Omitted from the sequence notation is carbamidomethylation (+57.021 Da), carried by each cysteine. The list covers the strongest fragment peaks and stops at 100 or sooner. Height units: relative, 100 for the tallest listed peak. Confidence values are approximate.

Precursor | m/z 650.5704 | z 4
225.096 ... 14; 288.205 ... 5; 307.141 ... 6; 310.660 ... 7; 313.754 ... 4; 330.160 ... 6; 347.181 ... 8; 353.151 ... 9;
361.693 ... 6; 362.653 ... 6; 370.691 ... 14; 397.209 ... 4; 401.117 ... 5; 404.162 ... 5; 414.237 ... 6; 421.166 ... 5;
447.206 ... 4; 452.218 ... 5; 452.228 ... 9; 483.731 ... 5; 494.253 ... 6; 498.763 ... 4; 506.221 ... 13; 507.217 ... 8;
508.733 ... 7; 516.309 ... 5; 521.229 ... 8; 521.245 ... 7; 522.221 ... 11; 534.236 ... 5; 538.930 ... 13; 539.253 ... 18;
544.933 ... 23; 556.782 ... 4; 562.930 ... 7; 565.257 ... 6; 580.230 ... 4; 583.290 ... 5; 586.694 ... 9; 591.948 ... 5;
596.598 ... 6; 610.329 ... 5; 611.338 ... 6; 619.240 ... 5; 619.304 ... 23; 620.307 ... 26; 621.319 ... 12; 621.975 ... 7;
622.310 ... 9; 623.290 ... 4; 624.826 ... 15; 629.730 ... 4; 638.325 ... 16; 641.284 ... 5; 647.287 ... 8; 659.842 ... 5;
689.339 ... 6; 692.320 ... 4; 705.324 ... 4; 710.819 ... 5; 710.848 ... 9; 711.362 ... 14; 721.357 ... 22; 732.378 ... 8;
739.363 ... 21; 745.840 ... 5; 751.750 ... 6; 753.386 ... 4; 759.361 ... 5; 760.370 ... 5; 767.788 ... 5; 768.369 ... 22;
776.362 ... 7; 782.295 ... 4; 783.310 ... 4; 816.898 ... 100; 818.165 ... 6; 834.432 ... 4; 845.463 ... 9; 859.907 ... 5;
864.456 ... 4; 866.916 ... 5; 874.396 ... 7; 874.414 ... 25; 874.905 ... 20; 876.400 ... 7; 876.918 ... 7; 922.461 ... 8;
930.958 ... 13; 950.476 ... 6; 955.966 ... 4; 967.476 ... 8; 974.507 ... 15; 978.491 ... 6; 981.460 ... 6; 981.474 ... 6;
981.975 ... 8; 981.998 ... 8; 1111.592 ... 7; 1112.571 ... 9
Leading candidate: SHQVSVTLDPDTAHHELILSEDR (secure)
Modified residues: none | Share of listed intensity explained: 57% | Cleavages seen: 17 of 22 | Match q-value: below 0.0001 | Organism: Homo sapiens | Precursor neutral mass: 2598.252 Da | Order not fixed by the main ion series: S1-H2, T12-A13, S20-R23
Fragment assignments: 816.90 y14++, 620.31 b6-H2O+, 874.41 y15++, 619.30 y5+, 544.93 y14+++, 768.37 y13++, 721.36 b7-H2O+, 739.36 b7+, 539.25 b5+, 638.33 b6+, 974.51 y8+, 624.83 y10++, 225.10 b2+, 930.96 y16++, 506.22 y4+, 522.22 b5-NH3+, 710.85 y12++, 452.23 b4+, 353.15 b3+, 845.46 y7+, 732.38 y6+, 982.00 b18-H2O++, 981.98 y17++ 13C, 922.46 y16-NH3++, 967.48 b9+, 521.25 b5-H2O+, 1111.59 y9+, 310.66 b6-H2O++, 414.24 y7-H2O++, 981.47 y17++, 950.48 b9-NH3+, 759.36 y13-H2O++, 404.16 int. HHE, 583.29 y15+++, 610.33 a6+, 447.21 int. TAHH, 623.29 b17+++, 834.43 b8-H2O+

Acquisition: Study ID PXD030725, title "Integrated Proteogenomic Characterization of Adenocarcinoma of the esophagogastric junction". The sample was taken from Homo sapiens. Sample conditions: material: esophagogastric junction tissue. The proteins underwent trypsin digestion. MS/MS acquired on autoflex.